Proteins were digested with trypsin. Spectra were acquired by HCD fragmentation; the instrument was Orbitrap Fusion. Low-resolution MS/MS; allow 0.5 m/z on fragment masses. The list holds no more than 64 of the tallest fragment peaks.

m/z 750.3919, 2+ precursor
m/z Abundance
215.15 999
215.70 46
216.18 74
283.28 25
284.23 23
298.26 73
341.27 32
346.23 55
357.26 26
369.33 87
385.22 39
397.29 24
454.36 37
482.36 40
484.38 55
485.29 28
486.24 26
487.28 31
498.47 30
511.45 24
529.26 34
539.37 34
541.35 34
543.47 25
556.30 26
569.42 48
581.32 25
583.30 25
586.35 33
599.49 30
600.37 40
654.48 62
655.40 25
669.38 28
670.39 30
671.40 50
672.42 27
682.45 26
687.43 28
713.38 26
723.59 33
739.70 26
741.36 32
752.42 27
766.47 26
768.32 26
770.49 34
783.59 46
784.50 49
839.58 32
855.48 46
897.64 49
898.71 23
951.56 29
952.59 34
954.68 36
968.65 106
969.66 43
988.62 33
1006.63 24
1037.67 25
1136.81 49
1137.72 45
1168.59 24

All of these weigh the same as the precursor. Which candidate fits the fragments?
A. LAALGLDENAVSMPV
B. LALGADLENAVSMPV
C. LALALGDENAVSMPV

Option C: LALALGDENAVSMPV.

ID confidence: near certain
Peak identities:
  215.15 y2
  346.23 y3
  298.26 b3
  369.33 b4
  482.36 b5
  539.37 b6
  654.48 b7
  783.59 b8
  897.64 b9
  968.65 b10
  951.56 b10-NH3
  341.27 a4
  454.36 a5
  511.45 a6
  655.40 b7 M+1
  898.71 b9 M+1
  969.66 b10 M+1